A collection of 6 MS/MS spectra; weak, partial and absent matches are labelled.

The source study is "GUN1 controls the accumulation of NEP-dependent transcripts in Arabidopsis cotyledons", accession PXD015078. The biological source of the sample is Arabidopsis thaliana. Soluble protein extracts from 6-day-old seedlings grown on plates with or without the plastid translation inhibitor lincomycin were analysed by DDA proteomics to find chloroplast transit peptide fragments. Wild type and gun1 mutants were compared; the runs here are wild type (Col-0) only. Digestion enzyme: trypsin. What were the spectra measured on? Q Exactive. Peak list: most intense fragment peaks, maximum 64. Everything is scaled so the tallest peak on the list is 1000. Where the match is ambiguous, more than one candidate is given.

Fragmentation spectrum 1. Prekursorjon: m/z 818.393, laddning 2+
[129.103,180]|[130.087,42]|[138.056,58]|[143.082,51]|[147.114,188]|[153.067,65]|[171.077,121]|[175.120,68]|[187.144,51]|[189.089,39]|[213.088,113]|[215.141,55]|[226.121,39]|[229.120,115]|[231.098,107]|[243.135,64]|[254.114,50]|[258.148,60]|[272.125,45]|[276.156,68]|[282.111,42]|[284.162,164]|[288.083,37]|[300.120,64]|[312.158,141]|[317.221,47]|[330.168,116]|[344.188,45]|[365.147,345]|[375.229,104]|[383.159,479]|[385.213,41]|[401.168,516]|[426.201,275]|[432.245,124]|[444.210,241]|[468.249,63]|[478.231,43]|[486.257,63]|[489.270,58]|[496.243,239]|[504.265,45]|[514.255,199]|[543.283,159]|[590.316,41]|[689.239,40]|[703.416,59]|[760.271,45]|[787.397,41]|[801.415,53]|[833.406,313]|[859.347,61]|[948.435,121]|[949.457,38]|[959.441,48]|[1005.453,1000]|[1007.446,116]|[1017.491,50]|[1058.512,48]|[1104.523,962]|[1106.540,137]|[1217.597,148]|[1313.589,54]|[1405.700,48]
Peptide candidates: {"ETSTIVGDGS(+27.99)TQDAVK": "65%", "ETSTIVGDGST(+27.99)QDAVK": "20%"}
Same sequence; the site is what is uncertain.
Matched peaks for the first candidate:
[129.103,180] <y1-H2O+>|[130.087,42] <y1-NH3+>|[138.056,58] <unassigned>|[143.082,51] <unassigned>|[147.114,188] <y1+>|[153.067,65] <unassigned>|[171.077,121] <internal TS-H2O>|[175.120,68] <unassigned>|[187.144,51] <internal TI-CO>|[189.089,39] <internal TS>|[213.088,113] <b2-H2O+>|[215.141,55] <internal TI>|[226.121,39] <unassigned>|[229.120,115] <unassigned>|[231.098,107] <b2+>|[243.135,64] <unassigned>|[254.114,50] <unassigned>|[258.148,60] <unassigned>|[272.125,45] <internal VGD>|[276.156,68] <unassigned>|[282.111,42] <unassigned>|[284.162,164] <unassigned>|[288.083,37] <internal DGS(+27.99)>|[300.120,64] <b3-H2O+>|[312.158,141] <unassigned>|[317.221,47] <y3+>|[330.168,116] <unassigned>|[344.188,45] <unassigned>|[365.147,345] <unassigned>|[375.229,104] <unassigned>|[383.159,479] <unassigned>|[385.213,41] <internal IVGD>|[401.168,516] <b4-H2O+>|[426.201,275] <unassigned>|[432.245,124] <y4+>|[444.210,241] <unassigned>|[468.249,63] <unassigned>|[478.231,43] <unassigned>|[486.257,63] <unassigned>|[489.270,58] <unassigned>|[496.243,239] <unassigned>|[504.265,45] <unassigned>|[514.255,199] <b5-H2O+>|[543.283,159] <y5-NH3+>|[590.316,41] <unassigned>|[689.239,40] <unassigned>|[703.416,59] <unassigned>|[760.271,45] <unassigned>|[787.397,41] <unassigned>|[801.415,53] <unassigned>|[833.406,313] <y8+>|[859.347,61] <unassigned>|[948.435,121] <y9+>|[949.457,38] <unassigned>|[959.441,48] <unassigned>|[1005.453,1000] <y10+>|[1007.446,116] <unassigned>|[1017.491,50] <unassigned>|[1058.512,48] <unassigned>|[1104.523,962] <y11+>|[1106.540,137] <unassigned>|[1217.597,148] <y12+>|[1313.589,54] <unassigned>|[1405.700,48] <y14+>

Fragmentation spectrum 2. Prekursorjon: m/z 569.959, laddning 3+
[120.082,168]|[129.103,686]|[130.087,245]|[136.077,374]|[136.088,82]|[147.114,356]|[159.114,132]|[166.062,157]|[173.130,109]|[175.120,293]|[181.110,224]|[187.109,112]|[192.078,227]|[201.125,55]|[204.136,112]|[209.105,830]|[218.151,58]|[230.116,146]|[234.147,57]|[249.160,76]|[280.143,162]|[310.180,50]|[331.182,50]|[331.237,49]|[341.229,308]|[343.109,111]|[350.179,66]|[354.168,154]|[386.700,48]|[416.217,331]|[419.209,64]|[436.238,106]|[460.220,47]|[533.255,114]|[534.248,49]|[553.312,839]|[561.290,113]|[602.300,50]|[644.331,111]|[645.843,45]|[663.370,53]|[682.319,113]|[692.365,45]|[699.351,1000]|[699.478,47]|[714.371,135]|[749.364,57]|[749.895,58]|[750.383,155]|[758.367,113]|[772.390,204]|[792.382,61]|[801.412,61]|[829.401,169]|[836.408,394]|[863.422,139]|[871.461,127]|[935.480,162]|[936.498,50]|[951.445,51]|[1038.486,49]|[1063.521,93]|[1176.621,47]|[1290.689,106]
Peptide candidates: {"AHAHNLQVHPYTYR with an M+1 precursor": "99%"}
Bond coverage: 10 of 13
Matched peaks:
[120.082,168] <unassigned>|[129.103,686] <unassigned>|[130.087,245] <unassigned>|[136.077,374] <imm(Y)>|[136.088,82] <unassigned>|[147.114,356] <unassigned>|[159.114,132] <unassigned>|[166.062,157] <unassigned>|[173.130,109] <unassigned>|[175.120,293] <y1+>|[181.110,224] <a2+>|[187.109,112] <unassigned>|[192.078,227] <unassigned>|[201.125,55] <unassigned>|[204.136,112] <unassigned>|[209.105,830] <b2+>|[218.151,58] <unassigned>|[230.116,146] <unassigned>|[234.147,57] <unassigned>|[249.160,76] <unassigned>|[280.143,162] <b3+>|[310.180,50] <unassigned>|[331.182,50] <unassigned>|[331.237,49] <unassigned>|[341.229,308] <unassigned>|[343.109,111] <unassigned>|[350.179,66] <y5++>|[354.168,154] <unassigned>|[386.700,48] <b7++>|[416.217,331] <unassigned>|[419.209,64] <unassigned>|[436.238,106] <b8++>|[460.220,47] <unassigned>|[533.255,114] <unassigned>|[534.248,49] <unassigned>|[553.312,839] <unassigned>|[561.290,113] <unassigned>|[602.300,50] <y4+>|[644.331,111] <b6+>|[645.843,45] <y10++>|[663.370,53] <unassigned>|[682.319,113] <y5-NH3+>|[692.365,45] <unassigned>|[699.351,1000] <y5+>|[699.478,47] <unassigned>|[714.371,135] <y11++>|[749.364,57] <unassigned>|[749.895,58] <y12++>|[750.383,155] <unassigned>|[758.367,113] <b13-NH3++>|[772.390,204] <b7+>|[792.382,61] <unassigned>|[801.412,61] <unassigned>|[829.401,169] <unassigned>|[836.408,394] <y6+>|[863.422,139] <unassigned>|[871.461,127] <b8+>|[935.480,162] <y7+>|[936.498,50] <unassigned>|[951.445,51] <unassigned>|[1038.486,49] <unassigned>|[1063.521,93] <unassigned>|[1176.621,47] <y9+>|[1290.689,106] <unassigned>

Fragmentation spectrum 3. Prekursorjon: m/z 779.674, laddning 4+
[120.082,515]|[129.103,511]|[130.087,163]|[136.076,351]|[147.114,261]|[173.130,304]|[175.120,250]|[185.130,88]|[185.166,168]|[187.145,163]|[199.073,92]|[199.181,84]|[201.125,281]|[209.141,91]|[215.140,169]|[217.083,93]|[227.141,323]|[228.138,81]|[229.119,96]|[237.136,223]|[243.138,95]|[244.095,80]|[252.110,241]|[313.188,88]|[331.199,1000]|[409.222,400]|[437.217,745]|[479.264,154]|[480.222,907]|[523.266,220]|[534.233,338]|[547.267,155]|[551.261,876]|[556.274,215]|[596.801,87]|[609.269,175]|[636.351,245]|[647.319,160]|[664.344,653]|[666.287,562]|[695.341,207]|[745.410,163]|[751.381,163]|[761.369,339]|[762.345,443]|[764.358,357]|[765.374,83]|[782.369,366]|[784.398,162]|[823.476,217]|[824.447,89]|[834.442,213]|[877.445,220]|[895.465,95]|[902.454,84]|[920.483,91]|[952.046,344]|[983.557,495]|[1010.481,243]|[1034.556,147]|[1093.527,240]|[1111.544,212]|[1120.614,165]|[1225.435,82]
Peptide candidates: {"HVLESESIDTVGTVGILELHPGAINSIPSK with an M+3 precursor": "90%"}
Bond coverage: 13 of 29
Matched peaks:
[120.082,515] <unassigned>|[129.103,511] <y1-H2O+>|[130.087,163] <y1-NH3+>|[136.076,351] <unassigned>|[147.114,261] <y1+>|[173.130,304] <unassigned>|[175.120,250] <unassigned>|[185.130,88] <unassigned>|[185.166,168] <unassigned>|[187.145,163] <unassigned>|[199.073,92] <unassigned>|[199.181,84] <unassigned>|[201.125,281] <unassigned>|[209.141,91] <a2+>|[215.140,169] <unassigned>|[217.083,93] <unassigned>|[227.141,323] <unassigned>|[228.138,81] <unassigned>|[229.119,96] <unassigned>|[237.136,223] <b2+>|[243.138,95] <unassigned>|[244.095,80] <unassigned>|[252.110,241] <unassigned>|[313.188,88] <y3-H2O+>|[331.199,1000] <y3+>|[409.222,400] <unassigned>|[437.217,745] <unassigned>|[479.264,154] <b4+>|[480.222,907] <unassigned>|[523.266,220] <unassigned>|[534.233,338] <unassigned>|[547.267,155] <b10-H2O++>|[551.261,876] <unassigned>|[556.274,215] <b10++>|[596.801,87] <b11-H2O++>|[609.269,175] <unassigned>|[636.351,245] <unassigned>|[647.319,160] <unassigned>|[664.344,653] <unassigned>|[666.287,562] <unassigned>|[695.341,207] <b6+>|[745.410,163] <unassigned>|[751.381,163] <unassigned>|[761.369,339] <unassigned>|[762.345,443] <unassigned>|[764.358,357] <b7-H2O+>|[765.374,83] <unassigned>|[782.369,366] <b7+>|[784.398,162] <unassigned>|[823.476,217] <y16++>|[824.447,89] <unassigned>|[834.442,213] <unassigned>|[877.445,220] <b8-H2O+>|[895.465,95] <b8+>|[902.454,84] <unassigned>|[920.483,91] <unassigned>|[952.046,344] <y19++>|[983.557,495] <y10+>|[1010.481,243] <b9+>|[1034.556,147] <unassigned>|[1093.527,240] <b10-H2O+>|[1111.544,212] <b10+>|[1120.614,165] <y11+>|[1225.435,82] <unassigned>

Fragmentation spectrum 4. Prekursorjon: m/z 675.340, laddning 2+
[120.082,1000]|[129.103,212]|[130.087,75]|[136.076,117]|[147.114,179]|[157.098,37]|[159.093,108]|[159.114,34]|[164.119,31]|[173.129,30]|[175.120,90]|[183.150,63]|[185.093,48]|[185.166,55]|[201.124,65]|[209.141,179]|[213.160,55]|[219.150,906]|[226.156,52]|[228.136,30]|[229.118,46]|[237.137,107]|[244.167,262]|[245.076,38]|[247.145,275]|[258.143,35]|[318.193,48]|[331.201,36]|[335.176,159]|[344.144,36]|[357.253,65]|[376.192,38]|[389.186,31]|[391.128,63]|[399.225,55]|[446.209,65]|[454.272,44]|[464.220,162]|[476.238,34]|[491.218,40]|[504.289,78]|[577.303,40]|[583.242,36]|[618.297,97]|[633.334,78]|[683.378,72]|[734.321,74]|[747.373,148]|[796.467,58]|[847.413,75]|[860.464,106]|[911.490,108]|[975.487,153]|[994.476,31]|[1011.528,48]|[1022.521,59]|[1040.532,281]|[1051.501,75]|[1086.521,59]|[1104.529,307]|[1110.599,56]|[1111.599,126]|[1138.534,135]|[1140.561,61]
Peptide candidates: {"LPSGFIEEAEEK with an M+1 precursor": "99%"}
Bond coverage: 8 of 11
Matched peaks:
[120.082,1000] <imm(F)>|[129.103,212] <y1-H2O+>|[130.087,75] <y1-NH3+>|[136.076,117] <unassigned>|[147.114,179] <y1+>|[157.098,37] <unassigned>|[159.093,108] <unassigned>|[159.114,34] <unassigned>|[164.119,31] <unassigned>|[173.129,30] <unassigned>|[175.120,90] <unassigned>|[183.150,63] <a2+>|[185.093,48] <unassigned>|[185.166,55] <unassigned>|[201.124,65] <unassigned>|[209.141,179] <unassigned>|[213.160,55] <unassigned>|[219.150,906] <unassigned>|[226.156,52] <unassigned>|[228.136,30] <unassigned>|[229.118,46] <unassigned>|[237.137,107] <unassigned>|[244.167,262] <unassigned>|[245.076,38] <unassigned>|[247.145,275] <unassigned>|[258.143,35] <y2-H2O+>|[318.193,48] <unassigned>|[331.201,36] <unassigned>|[335.176,159] <unassigned>|[344.144,36] <unassigned>|[357.253,65] <unassigned>|[376.192,38] <unassigned>|[389.186,31] <internal PSGF>|[391.128,63] <unassigned>|[399.225,55] <unassigned>|[446.209,65] <unassigned>|[454.272,44] <unassigned>|[464.220,162] <unassigned>|[476.238,34] <y4+>|[491.218,40] <unassigned>|[504.289,78] <unassigned>|[577.303,40] <unassigned>|[583.242,36] <unassigned>|[618.297,97] <y11++>|[633.334,78] <unassigned>|[683.378,72] <unassigned>|[734.321,74] <y6+>|[747.373,148] <unassigned>|[796.467,58] <unassigned>|[847.413,75] <y7+>|[860.464,106] <unassigned>|[911.490,108] <unassigned>|[975.487,153] <unassigned>|[994.476,31] <y8+>|[1011.528,48] <unassigned>|[1022.521,59] <unassigned>|[1040.532,281] <unassigned>|[1051.501,75] <y9+>|[1086.521,59] <unassigned>|[1104.529,307] <unassigned>|[1110.599,56] <unassigned>|[1111.599,126] <unassigned>|[1138.534,135] <y10+>|[1140.561,61] <unassigned>

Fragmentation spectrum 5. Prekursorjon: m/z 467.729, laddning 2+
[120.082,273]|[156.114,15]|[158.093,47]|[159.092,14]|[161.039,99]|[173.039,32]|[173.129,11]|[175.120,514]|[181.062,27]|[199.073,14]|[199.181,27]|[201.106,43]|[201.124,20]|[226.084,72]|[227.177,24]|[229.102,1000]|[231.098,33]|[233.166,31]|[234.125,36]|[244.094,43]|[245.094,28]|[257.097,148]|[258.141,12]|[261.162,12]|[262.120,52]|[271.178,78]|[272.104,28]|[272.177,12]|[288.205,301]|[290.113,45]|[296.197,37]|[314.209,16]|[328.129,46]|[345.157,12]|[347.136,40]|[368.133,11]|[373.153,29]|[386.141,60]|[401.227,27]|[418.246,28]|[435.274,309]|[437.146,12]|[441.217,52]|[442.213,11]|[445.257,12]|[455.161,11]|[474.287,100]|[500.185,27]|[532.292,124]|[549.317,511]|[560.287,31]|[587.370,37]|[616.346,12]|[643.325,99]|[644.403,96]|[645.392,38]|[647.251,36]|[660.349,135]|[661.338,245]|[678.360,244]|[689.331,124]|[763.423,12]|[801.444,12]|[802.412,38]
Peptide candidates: {"C(+39.99)LENFLR": "70%", "none of these": "30%"}
Matched peaks:
[120.082,273] <imm(F)>|[156.114,15] <unassigned>|[158.093,47] <y1-NH3+>|[159.092,14] <unassigned>|[161.039,99] <unassigned>|[173.039,32] <unassigned>|[173.129,11] <unassigned>|[175.120,514] <y1+>|[181.062,27] <unassigned>|[199.073,14] <unassigned>|[199.181,27] <unassigned>|[201.106,43] <unassigned>|[201.124,20] <unassigned>|[226.084,72] <internal EN-H2O>|[227.177,24] <unassigned>|[229.102,1000] <a2+>|[231.098,33] <unassigned>|[233.166,31] <internal FL-CO>|[234.125,36] <internal NF-CO>|[244.094,43] <internal EN>|[245.094,28] <unassigned>|[257.097,148] <b2+>|[258.141,12] <unassigned>|[261.162,12] <internal FL>|[262.120,52] <internal NF>|[271.178,78] <y2-NH3+>|[272.104,28] <unassigned>|[272.177,12] <unassigned>|[288.205,301] <y2+>|[290.113,45] <unassigned>|[296.197,37] <unassigned>|[314.209,16] <unassigned>|[328.129,46] <unassigned>|[345.157,12] <unassigned>|[347.136,40] <unassigned>|[368.133,11] <b3-H2O+>|[373.153,29] <unassigned>|[386.141,60] <b3+>|[401.227,27] <unassigned>|[418.246,28] <y3-NH3+>|[435.274,309] <y3+>|[437.146,12] <unassigned>|[441.217,52] <unassigned>|[442.213,11] <unassigned>|[445.257,12] <unassigned>|[455.161,11] <unassigned>|[474.287,100] <unassigned>|[500.185,27] <b4+>|[532.292,124] <y4-NH3+>|[549.317,511] <y4+>|[560.287,31] <unassigned>|[587.370,37] <unassigned>|[616.346,12] <unassigned>|[643.325,99] <unassigned>|[644.403,96] <unassigned>|[645.392,38] <unassigned>|[647.251,36] <b5+>|[660.349,135] <y5-H2O+>|[661.338,245] <y5-NH3+>|[678.360,244] <y5+>|[689.331,124] <unassigned>|[763.423,12] <unassigned>|[801.444,12] <unassigned>|[802.412,38] <unassigned>

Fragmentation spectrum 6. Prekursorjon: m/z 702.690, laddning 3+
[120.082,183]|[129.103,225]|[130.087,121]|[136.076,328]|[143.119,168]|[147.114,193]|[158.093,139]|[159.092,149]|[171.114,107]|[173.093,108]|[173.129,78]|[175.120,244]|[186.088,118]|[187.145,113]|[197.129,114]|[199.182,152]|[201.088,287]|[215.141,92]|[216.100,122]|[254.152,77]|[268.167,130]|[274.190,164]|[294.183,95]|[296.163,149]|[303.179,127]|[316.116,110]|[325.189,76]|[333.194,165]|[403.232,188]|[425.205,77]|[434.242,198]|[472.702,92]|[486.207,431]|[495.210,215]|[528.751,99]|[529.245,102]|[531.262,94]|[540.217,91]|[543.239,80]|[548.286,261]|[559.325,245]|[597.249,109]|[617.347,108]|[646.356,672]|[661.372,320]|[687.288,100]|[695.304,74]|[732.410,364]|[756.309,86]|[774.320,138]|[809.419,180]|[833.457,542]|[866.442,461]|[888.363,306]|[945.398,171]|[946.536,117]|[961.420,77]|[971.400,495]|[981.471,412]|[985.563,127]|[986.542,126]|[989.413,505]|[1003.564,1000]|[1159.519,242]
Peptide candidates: {"NAYHGGSSNTIGLTALNTWK with an M+1 precursor": "99%"}
Bond coverage: 16 of 19
Matched peaks:
[120.082,183] <unassigned>|[129.103,225] <y1-H2O+>|[130.087,121] <y1-NH3+>|[136.076,328] <imm(Y)>|[143.119,168] <internal IG-CO>|[147.114,193] <y1+>|[158.093,139] <a2+>|[159.092,149] <imm(W)>|[171.114,107] <internal IG>|[173.093,108] <internal TA>|[173.129,78] <unassigned>|[175.120,244] <unassigned>|[186.088,118] <b2+>|[187.145,113] <internal TI-CO>|[197.129,114] <internal TI-H2O>|[199.182,152] <unassigned>|[201.088,287] <unassigned>|[215.141,92] <internal TI>|[216.100,122] <internal NT>|[254.152,77] <unassigned>|[268.167,130] <unassigned>|[274.190,164] <unassigned>|[294.183,95] <unassigned>|[296.163,149] <unassigned>|[303.179,127] <unassigned>|[316.116,110] <unassigned>|[325.189,76] <unassigned>|[333.194,165] <y2+>|[403.232,188] <unassigned>|[425.205,77] <unassigned>|[434.242,198] <y3+>|[472.702,92] <unassigned>|[486.207,431] <b4+>|[495.210,215] <b10++>|[528.751,99] <unassigned>|[529.245,102] <unassigned>|[531.262,94] <y4-NH3+>|[540.217,91] <unassigned>|[543.239,80] <b5+>|[548.286,261] <y4+>|[559.325,245] <unassigned>|[597.249,109] <unassigned>|[617.347,108] <unassigned>|[646.356,672] <unassigned>|[661.372,320] <y5+>|[687.288,100] <b7+>|[695.304,74] <unassigned>|[732.410,364] <y6+>|[756.309,86] <b8-H2O+>|[774.320,138] <b8+>|[809.419,180] <unassigned>|[833.457,542] <y7+>|[866.442,461] <unassigned>|[888.363,306] <b9+>|[945.398,171] <unassigned>|[946.536,117] <y8+>|[961.420,77] <a10+>|[971.400,495] <b10-H2O+>|[981.471,412] <unassigned>|[985.563,127] <unassigned>|[986.542,126] <y9-NH3+>|[989.413,505] <b10+>|[1003.564,1000] <y9+>|[1159.519,242] <b12+>